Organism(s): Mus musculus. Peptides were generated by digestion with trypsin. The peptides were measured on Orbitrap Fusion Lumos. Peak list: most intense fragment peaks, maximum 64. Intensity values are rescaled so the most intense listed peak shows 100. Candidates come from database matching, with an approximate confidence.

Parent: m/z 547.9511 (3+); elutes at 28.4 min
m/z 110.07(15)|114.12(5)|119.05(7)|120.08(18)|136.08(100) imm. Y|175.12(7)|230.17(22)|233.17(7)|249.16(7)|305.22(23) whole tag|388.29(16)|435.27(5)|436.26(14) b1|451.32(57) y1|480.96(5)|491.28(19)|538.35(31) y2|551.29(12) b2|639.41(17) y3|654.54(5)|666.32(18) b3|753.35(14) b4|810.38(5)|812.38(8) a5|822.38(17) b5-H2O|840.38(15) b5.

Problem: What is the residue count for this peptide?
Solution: Number of residues: 9.

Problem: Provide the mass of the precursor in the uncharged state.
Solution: 1640.831 Da, where the mass equals 3 times (m/z − 1.00728).

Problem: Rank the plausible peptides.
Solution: [+304.2071]-MDDSSYTSK[+304.2071], very high